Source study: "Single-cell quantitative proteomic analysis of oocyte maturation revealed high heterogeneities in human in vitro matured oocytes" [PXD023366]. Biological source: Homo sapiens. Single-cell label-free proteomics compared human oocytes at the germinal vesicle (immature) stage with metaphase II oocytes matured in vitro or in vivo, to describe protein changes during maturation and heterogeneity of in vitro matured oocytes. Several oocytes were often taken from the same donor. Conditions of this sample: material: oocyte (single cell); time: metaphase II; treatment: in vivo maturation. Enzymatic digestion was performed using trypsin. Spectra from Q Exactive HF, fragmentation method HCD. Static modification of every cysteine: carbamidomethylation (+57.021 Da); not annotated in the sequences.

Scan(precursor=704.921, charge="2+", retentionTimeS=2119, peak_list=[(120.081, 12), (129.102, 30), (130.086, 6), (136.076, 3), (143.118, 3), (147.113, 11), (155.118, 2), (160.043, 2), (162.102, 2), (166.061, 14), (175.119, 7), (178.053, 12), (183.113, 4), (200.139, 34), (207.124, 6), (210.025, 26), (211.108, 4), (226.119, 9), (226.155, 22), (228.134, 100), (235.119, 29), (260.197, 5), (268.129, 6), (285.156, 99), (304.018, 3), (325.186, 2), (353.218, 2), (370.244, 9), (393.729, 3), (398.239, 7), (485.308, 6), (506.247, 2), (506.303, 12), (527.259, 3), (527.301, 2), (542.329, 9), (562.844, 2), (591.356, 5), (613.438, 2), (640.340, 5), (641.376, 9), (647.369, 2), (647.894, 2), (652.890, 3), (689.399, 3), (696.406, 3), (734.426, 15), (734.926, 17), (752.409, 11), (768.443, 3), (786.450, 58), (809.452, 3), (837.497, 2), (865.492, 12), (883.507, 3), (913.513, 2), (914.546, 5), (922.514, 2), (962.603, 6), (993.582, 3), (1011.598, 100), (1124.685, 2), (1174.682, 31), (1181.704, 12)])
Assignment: NLGIPKPFGPQIK
ID confidence: 99%
PTMs: none
Molecular formula: C67H109N17O16
Explained intensity: 70%
Organism: Homo sapiens
Neutral mass: 1407.827 Da
Order taken from the database: P10-Q11
Peak annotations: {"y1": 147.113, "y2": 260.197, "y4": 485.308, "y5": 542.329, "y6": 689.399, "y7": 786.450, "y7^2+": 393.729, "y8": 914.546, "y9": 1011.598, "y9^2+": 506.303, "y10": 1124.685, "y10^2+": 562.844, "y11": 1181.704, "y11^2+": 591.356, "y12^2+": 647.894, "b2": 228.134, "b3": 285.156, "b4": 398.239, "y1-18": 129.102, "y1-17": 130.086, "y3-18": 370.244, "b2-17": 211.108, "b3-17": 268.129, "a2": 200.139, "precursor-17^2+": 696.406, "int. PQ": 226.119, "int. PK": 226.155, "int. PFGPQ": 527.259, "int. PKPFG": 527.301, "imm F": 120.081}